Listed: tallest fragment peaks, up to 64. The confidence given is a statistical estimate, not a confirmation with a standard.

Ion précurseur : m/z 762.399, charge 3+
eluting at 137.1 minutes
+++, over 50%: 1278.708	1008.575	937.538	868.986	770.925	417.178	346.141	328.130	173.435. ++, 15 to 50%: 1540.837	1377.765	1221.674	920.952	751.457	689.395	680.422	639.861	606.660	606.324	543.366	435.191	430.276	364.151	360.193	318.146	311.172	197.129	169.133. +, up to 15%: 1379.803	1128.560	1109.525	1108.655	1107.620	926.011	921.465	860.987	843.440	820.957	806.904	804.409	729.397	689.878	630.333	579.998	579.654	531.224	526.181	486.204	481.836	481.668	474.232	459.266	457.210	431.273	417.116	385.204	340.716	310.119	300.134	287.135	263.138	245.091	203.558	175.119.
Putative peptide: FN[Deamidated]TANPVYVGNVAWAHILAAR [40%]
Observed mass: 2284.175 Da
Labelled peaks:
346.14 b(3)-H2O
868.99 y(16)^2
417.18 b(4)-H2O
1008.58 y(9)
1278.71 y(12)
937.54 y(8)
770.93 y(14)^2
751.46 y(7)
680.42 y(6)
360.19 internal PVY
1377.77 y(13)
639.86 y(12)^2
1540.84 y(14)
197.13 internal PV
435.19 b(4)
364.15 b(3)
169.13 internal PV-CO
1221.67 y(11)
689.40 y(13)^2
543.37 y(5)
311.17 internal NPV
430.28 y(4)
531.22 b(5)-H2O
175.12 y(1)
926.01 y(17)^2
630.33 internal PVYVGN
459.27 internal PVYV
263.14 internal VY
287.14 internal TAN
245.09 b(2)-H2O
340.72 y(6)^2
474.23 internal NPVY

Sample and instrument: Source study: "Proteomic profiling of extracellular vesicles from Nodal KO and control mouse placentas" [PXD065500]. Taxon: Mus musculus. Sample conditions: material: placental extracellular vesicles; time: embryonic day 10.5; extract: size exclusion chromatography EVs, gel band. Cleavage enzyme: trypsin. Instrument: Orbitrap Fusion.